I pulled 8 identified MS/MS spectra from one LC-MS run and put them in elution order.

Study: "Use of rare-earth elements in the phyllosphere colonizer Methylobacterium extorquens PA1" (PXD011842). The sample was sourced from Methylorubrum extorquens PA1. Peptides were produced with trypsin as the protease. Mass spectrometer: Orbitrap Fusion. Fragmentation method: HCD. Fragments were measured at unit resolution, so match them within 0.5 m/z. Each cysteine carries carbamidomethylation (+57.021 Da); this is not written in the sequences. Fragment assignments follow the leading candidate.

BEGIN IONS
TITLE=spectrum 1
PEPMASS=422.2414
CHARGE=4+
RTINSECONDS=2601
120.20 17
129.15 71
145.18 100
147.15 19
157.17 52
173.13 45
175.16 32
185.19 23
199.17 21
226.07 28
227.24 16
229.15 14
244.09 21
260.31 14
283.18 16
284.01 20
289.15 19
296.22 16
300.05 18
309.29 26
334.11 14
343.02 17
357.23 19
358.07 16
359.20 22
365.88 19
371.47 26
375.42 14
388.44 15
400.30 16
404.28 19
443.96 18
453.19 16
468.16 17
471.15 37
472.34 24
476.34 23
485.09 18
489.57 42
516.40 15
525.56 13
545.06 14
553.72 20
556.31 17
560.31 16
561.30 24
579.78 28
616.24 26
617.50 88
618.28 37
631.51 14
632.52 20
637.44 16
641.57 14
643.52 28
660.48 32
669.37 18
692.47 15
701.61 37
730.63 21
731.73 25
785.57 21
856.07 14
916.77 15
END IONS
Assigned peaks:
147.15: y1
260.31: y2
388.44: y3
560.31: y5
617.50: y6
730.63: y7
916.77: y9
579.78: y11^2
643.52: y12^2
173.13: b2
129.15: y1-H2O
145.18: a2
What it could be:
1) TAIDKLQGEIGGDKLK: 99%
Calculated mass: 1684.9359 Da
Bonds covered: 10 of 15
Source protein: Peptidase S41 (BK022_26465, A0A1S1NZK6)
Observed mass: 1684.936 Da

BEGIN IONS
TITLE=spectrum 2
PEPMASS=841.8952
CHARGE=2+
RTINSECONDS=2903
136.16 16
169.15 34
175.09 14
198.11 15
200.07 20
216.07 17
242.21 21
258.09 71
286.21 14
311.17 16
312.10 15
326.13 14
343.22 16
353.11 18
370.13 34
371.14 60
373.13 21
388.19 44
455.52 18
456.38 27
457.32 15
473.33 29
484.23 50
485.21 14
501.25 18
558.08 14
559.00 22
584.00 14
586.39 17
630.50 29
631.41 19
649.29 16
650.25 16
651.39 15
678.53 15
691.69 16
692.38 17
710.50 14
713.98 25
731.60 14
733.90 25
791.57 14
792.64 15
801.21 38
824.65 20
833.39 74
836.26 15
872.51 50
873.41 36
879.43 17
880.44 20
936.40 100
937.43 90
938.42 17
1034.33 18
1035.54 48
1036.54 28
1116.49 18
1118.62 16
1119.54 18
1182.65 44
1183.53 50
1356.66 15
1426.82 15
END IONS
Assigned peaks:
175.09: y1
650.25: y6
879.43: y9
936.40: y10
1035.54: y11
1182.65: y12
216.07: b2
388.19: b4
501.25: b5
286.21: y2-H2O
343.22: y3-H2O
198.11: b2-H2O
370.13: b4-H2O
371.14: b4-NH3
484.23: b5-NH3
630.50: b6-H2O
473.33: a5
485.21: b5-NH3 M+1
1036.54: y11 M+1
What it could be:
1) QSTAIFVGGGDM[+15.9949]AAGER: 99%
Calculated mass: 1681.7730 Da
Bonds covered: 8 of 16
Observed mass: 1681.776 Da

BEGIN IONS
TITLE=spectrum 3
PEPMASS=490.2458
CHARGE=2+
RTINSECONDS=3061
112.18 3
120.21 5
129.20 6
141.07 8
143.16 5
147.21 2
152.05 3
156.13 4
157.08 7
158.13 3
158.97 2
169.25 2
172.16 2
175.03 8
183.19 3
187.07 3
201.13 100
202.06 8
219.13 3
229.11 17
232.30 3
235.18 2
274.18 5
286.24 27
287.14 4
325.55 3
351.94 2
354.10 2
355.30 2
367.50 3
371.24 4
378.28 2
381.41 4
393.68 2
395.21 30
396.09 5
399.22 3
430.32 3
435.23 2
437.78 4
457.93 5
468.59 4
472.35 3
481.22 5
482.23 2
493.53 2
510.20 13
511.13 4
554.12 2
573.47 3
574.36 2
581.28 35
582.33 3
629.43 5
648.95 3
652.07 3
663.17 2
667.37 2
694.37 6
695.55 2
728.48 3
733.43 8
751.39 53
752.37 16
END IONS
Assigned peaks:
175.03: y1
395.21: y3
510.20: y4
581.28: y5
694.37: y6
751.39: y7
229.11: b2
286.24: b3
399.22: b4
157.08: y1-H2O
733.43: y7-H2O
201.13: a2
396.09: y3 M+1
511.13: y4 M+1
582.33: y5 M+1
695.55: y6 M+1
752.37: y7 M+1
What it could be:
1) DIGLADYGR: 99%
Calculated mass: 978.4771 Da
Bonds covered: 6 of 8
Source protein: Adenosylhomocysteinase (ahcY, A9VYP7)
Observed mass: 978.477 Da

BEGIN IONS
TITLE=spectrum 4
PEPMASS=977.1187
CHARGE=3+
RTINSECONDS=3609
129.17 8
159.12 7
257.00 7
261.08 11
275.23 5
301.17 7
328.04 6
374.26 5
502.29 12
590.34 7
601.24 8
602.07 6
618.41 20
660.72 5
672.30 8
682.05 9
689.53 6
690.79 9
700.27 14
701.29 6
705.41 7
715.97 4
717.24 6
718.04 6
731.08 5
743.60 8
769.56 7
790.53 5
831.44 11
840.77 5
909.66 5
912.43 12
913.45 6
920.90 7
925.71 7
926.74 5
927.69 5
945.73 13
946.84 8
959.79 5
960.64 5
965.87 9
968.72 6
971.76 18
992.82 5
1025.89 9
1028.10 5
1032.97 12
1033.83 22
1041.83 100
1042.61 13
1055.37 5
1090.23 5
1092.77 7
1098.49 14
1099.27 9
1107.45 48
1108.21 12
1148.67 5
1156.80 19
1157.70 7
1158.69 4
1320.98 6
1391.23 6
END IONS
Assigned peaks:
261.08: y2
374.26: y3
502.29: y4
743.60: y6
945.73: y8
1092.77: y9
1320.98: y11
1041.83: y18^2
1107.45: y19^2
1156.80: y20^2
618.41: b5
129.17: y1-H2O
840.77: y7-H2O
700.27: b6-NH3
831.44: b7-NH3
590.34: a5
1098.49: y19-H2O^2 or y19-NH3^2
159.12: imm W
701.29: b6-NH3 M+1
946.84: y8 M+1
What it could be:
1) SDDNWVMPGKNYDSNNFSDLKQINK: 90%
Calculated mass: 2928.3348 Da
Bonds covered: 10 of 24
Observed mass: 2928.334 Da

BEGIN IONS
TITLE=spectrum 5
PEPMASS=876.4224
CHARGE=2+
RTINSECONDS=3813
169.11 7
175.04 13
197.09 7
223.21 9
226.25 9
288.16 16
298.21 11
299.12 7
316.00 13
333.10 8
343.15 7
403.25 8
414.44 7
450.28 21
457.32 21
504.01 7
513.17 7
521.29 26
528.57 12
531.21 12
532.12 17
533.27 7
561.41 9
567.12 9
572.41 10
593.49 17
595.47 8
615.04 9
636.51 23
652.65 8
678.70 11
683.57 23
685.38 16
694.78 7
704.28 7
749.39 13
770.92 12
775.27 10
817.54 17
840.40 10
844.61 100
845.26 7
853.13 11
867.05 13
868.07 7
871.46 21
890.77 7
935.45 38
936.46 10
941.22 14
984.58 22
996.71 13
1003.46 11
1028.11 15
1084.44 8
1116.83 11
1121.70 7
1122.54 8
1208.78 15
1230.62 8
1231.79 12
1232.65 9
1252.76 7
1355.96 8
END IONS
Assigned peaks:
175.04: y1
521.29: y4
636.51: y5
749.39: y6
935.45: y7
593.49: y9^2
333.10: b3
567.12: b5
704.28: b6
817.54: b7
1003.46: b8
1116.83: b9
1231.79: b10
316.00: b3-NH3
936.46: y7 M+1
1232.65: b10 M+1
What it could be:
1) FGQFSHLWIDM[+15.9949]AQR: 99%
Calculated mass: 1750.8250 Da
Bonds covered: 8 of 13
Observed mass: 1750.830 Da

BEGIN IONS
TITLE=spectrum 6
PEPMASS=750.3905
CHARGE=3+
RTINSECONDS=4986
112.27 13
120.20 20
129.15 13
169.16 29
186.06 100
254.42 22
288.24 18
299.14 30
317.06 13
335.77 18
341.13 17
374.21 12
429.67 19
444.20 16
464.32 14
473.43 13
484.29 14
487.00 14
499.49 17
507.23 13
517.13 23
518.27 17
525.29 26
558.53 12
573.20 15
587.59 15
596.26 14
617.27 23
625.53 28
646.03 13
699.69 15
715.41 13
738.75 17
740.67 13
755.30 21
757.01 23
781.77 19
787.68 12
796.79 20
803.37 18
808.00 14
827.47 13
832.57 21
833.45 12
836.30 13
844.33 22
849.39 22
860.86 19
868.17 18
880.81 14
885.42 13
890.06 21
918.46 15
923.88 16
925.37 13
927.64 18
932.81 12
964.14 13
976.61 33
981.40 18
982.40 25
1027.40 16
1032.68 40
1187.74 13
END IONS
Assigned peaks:
288.24: y2
927.64: y8
464.32: y8^2
1187.74: y10
715.41: y12^2
796.79: y13^2
832.57: y14^2
868.17: y15^2
932.81: y16^2
1032.68: y18^2
186.06: b2
299.14: b3
981.40: b18^2
484.29: y4-NH3
803.37: b8-NH3
120.20: imm F
What it could be:
1) GQLSEAAYLEFLTSHTNVIR: 99%
Calculated mass: 2248.1488 Da
Bonds covered: 10 of 19
Observed mass: 2248.150 Da

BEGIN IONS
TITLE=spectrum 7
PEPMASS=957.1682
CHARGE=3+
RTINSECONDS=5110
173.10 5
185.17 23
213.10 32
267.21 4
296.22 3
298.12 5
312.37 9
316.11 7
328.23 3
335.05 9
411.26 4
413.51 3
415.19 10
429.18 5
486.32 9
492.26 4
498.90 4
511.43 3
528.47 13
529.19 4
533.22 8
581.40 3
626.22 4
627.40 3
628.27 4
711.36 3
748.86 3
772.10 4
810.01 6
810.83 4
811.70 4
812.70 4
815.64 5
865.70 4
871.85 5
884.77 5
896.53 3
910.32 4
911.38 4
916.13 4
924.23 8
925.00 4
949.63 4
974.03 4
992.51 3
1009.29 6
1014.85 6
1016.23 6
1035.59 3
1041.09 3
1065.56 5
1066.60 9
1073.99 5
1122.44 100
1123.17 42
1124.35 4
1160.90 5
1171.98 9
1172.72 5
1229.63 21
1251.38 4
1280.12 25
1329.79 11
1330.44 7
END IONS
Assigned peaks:
335.05: y2
1065.56: y10
533.22: y10^2
1122.44: y22^2
1171.98: y23^2
1280.12: y25^2
213.10: b2
312.37: b3
528.47: b5
185.17: a2
1066.60: a11
What it could be:
1) IVVTDVPEAVAGADRVVLPGVGAYADCR: 90%
Calculated mass: 2868.4804 Da
Bonds covered: 6 of 27
Source protein: Imidazole glycerol phosphate synthase subunit HisH (hisH, A0A2N9ARJ9)
Observed mass: 2868.483 Da

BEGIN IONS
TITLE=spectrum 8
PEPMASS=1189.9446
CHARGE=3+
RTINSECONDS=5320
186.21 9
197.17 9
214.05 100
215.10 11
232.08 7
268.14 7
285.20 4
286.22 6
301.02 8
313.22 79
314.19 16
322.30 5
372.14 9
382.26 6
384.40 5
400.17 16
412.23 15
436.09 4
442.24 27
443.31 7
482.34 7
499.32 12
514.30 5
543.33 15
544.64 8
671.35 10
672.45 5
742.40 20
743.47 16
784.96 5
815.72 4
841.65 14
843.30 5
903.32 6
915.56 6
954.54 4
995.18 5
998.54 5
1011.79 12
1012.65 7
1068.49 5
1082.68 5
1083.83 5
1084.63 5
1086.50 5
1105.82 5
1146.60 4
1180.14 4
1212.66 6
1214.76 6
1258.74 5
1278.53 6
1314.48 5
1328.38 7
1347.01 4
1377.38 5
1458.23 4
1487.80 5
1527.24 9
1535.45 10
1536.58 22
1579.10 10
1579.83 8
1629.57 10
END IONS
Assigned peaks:
232.08: y2
442.24: y4
543.33: y5
671.35: y6
742.40: y7
372.14: y7^2
841.65: y8
954.54: y9
1082.68: y11
1458.23: y29^2
1535.45: y31^2
1579.10: y32^2
214.05: b2
313.22: b3
412.23: b4
499.32: b5
915.56: b9
197.17: b2-NH3
482.34: b5-NH3
186.21: a2
285.20: a3
443.31: y4 M+1
672.45: y6 M+1
What it could be:
1) VNVVSPGYVVTEGTHTAGIAGSEMEAGLVAQTPLGR: 90%
Calculated mass: 3566.8039 Da
Bonds covered: 14 of 35
Observed mass: 3566.812 Da